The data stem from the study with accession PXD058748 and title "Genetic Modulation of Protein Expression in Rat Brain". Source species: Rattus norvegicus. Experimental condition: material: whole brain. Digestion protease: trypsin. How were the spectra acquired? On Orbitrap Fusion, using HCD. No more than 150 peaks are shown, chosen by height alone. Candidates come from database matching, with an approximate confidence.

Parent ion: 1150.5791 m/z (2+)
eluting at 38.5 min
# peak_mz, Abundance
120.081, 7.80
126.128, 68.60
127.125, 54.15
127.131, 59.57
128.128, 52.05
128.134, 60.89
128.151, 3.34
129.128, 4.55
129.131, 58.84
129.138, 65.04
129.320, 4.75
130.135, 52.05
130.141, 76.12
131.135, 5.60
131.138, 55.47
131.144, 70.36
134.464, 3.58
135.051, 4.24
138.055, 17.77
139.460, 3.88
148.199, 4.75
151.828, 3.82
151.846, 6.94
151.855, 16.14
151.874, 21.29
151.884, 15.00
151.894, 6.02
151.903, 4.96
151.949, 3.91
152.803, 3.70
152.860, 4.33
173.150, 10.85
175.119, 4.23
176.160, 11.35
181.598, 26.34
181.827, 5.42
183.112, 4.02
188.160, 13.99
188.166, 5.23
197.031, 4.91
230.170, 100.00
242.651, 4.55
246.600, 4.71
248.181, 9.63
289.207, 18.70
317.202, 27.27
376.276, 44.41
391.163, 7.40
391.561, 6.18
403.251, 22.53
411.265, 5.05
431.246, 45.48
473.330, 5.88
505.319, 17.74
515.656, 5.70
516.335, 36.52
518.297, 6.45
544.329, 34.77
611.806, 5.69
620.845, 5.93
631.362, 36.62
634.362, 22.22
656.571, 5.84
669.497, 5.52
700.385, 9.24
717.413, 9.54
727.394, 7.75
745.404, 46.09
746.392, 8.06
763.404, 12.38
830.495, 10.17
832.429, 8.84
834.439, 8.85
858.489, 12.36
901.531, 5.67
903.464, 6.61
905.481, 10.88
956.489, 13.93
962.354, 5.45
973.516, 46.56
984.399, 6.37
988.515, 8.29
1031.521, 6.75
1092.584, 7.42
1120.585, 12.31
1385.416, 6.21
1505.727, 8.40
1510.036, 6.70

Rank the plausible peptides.
[TMT6plex]-SNLSNIDFQM[Oxidation]AAEEEK[TMT6plex]
Confidence: 99%

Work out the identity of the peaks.
120.081 is immonium F, 126.128 is tag reporter, 127.125 is tag reporter, 127.131 is tag reporter, 128.128 is tag reporter, 128.134 is tag reporter, 129.128 is tag reporter, 129.131 is tag reporter, 129.138 is tag reporter, 130.135 is tag reporter, 130.141 is tag reporter, 131.135 is tag reporter, 131.138 is tag reporter, 131.144 is tag reporter, 230.170 is intact tag, 289.207 is a1+, 317.202 is b1+, 376.276 is y1+, 391.163 is int DFQ, 403.251 is a2+, 431.246 is b2+, 505.319 is y2+, 516.335 is a3+, 544.329 is b3+, 631.362 is b4+, 634.362 is y3+, 717.413 is a5+, 727.394 is b5-H2O+, 745.404 is b5+, 763.404 is y4+, 830.495 is a6+, 834.439 is y5+, 858.489 is b6+, 905.481 is y6+, 956.489 is b7-NH3+, 973.516 is b7+, 988.515 is y7-CH4SO+, 1092.584 is a8+, 1120.585 is b8+